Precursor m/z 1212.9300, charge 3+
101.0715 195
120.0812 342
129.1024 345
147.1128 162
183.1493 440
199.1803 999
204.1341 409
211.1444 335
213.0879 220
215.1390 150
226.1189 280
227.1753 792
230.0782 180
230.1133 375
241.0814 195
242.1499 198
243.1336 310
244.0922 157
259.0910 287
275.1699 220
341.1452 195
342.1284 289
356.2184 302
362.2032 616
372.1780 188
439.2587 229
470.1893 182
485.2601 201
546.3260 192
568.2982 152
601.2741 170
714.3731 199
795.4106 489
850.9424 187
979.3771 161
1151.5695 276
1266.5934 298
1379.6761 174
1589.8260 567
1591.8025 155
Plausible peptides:
- LLEETQLDMNEFDNLLQPIIDTC(+57.02)TKDAISAGK at M+1	very weak, 35%
- LLEETQLDMNEFDN(+0.98)LLQPIIDTC(+57.02)TKDAISAGK	very weak, 20%
- LLEETQLDMN(+0.98)EFDNLLQPIIDTC(+57.02)TKDAISAGK	very weak, 20%
- LLEETQLDMNEFDNLLQ(+0.98)PIIDTC(+57.02)TKDAISAGK	very weak, 10%
Species: Homo sapiens; Measured neutral mass: 3635.768 Da (M+1 peak)
Identified fragments under the best match: 147.11 y1; 204.13 y2; 275.17 y3; 362.20 y4; 546.33 y6; 1151.57 y11; 1266.59 y12; 1379.68 y13; 1589.83 y15; 795.41 y15++; 227.18 b2; 356.22 b3; 485.26 b4; 714.37 b6; 129.10 y1-H2O; 850.94 y16-NH3++; 568.30 b5-H2O; 199.18 a2; 183.15 int(PI-CO); 211.14 int(PI); 215.14 int(LE-CO); 226.12 int(QP); 230.08 int(DN); 230.11 int(TQ); 241.08 int(EE-H2O); 242.15 int(QL); 243.13 int(LE); 244.09 int(NE); 259.09 int(EE); 372.18 int(LEE); 101.07 imm(Q); 120.08 imm(F)

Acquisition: Organism of origin: Homo sapiens. The sample: material: peripheral blood mononuclear cells; treatment: inflammatory stimulation; extract: nuclear proteins; method: Q Exactive LC-MS/MS. Enzymatic digestion was performed using trypsin. Fragment ions were generated by HCD.